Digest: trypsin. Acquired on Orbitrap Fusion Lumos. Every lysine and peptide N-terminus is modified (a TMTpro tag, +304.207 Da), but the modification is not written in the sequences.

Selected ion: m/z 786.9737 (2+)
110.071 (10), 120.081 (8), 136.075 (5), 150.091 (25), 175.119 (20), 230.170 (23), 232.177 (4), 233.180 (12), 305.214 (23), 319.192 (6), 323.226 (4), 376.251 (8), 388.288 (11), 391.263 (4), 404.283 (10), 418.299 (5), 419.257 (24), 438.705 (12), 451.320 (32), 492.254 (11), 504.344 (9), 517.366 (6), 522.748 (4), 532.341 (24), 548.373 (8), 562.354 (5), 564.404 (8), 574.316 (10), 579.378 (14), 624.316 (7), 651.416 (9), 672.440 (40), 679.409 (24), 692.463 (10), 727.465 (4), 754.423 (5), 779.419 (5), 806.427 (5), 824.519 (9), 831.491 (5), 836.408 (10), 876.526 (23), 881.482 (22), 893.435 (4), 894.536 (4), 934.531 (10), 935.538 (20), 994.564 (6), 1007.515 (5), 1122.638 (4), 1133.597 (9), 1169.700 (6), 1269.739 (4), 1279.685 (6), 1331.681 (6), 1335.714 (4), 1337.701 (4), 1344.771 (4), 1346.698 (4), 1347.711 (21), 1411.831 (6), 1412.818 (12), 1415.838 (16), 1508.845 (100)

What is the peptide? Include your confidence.
NLFW[Oxidation]IQK (90%)

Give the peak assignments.
451.32 [y1], 579.38 [y2], 692.46 [y3], 894.54 [y4], 419.26 [b1], 532.34 [b2], 679.41 [b3], 881.48 [b4], 994.56 [b5], 562.35 [y2-NH3], 876.53 [y4-H2O], 391.26 [a1], 504.34 [a2], 651.42 [a3], 120.08 [imm(F)], 305.21 [intact tag]

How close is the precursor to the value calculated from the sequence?
A theoretical m/z of 786.9733 puts the error at +0.5 ppm.

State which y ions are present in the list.
y1, y2, y3 and y4.